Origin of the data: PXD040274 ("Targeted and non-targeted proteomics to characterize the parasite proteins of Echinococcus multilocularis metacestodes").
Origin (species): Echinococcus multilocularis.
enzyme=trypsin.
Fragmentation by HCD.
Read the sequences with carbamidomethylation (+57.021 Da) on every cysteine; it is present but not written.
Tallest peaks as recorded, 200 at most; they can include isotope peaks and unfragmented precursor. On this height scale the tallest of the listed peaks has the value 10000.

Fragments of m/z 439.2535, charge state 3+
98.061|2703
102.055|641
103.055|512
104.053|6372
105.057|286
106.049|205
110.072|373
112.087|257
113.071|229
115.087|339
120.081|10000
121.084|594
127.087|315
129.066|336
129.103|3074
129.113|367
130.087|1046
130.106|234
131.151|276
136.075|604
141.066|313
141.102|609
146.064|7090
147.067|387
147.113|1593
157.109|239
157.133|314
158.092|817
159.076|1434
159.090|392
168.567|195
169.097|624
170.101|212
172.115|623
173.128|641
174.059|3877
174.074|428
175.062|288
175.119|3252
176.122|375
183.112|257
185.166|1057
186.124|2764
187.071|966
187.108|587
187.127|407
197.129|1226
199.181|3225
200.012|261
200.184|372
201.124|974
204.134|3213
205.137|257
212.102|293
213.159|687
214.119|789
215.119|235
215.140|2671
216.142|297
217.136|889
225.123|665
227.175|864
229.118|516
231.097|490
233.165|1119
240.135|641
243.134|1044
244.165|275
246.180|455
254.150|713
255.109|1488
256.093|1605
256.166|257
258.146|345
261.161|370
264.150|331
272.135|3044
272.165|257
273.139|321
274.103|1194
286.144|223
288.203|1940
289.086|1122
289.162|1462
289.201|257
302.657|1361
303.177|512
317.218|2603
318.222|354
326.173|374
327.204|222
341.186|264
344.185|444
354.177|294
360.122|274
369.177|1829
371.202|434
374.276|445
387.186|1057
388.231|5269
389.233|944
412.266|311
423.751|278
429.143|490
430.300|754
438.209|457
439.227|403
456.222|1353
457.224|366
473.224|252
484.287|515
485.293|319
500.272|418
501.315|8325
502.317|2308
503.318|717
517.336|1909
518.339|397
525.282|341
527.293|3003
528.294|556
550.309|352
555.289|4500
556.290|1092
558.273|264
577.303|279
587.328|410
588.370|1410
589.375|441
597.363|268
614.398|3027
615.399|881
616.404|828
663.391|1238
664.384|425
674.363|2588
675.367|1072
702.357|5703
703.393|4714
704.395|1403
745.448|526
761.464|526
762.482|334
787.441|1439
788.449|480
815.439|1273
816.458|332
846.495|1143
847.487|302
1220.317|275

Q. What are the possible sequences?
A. DRPSVFILVNR
How sure: 99%
Competing matches: none close

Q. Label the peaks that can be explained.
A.
mz,ion
112.087,immonium R-NH3
120.081,immonium F
121.084,immonium F 13C
129.113,immonium R
157.109,y1-H2O
158.092,y1-NH3
175.119,y1
176.122,y1 13C
255.109,b2-NH3
272.135,b2
273.139,b2 13C
289.162,y2
327.204,LVN internal
371.202,y3-NH3
388.231,y3
389.233,y3 13C
456.222,b4
457.224,b4 13C
484.287,y4-NH3
485.293,y4-NH3 13C
501.315,y4
502.317,y4 13C
503.318,y4 13C2
527.293,a5
528.294,a5 13C
555.289,b5
556.290,b5 13C
614.398,y5
615.399,y5 13C
674.363,a6
675.367,a6 13C
702.357,b6
761.464,y6
787.441,a7
788.449,a7 13C
815.439,b7

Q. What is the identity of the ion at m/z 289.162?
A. For m/z 289.162, the assignment is y2: the last 2 residues (NR), charge 1+.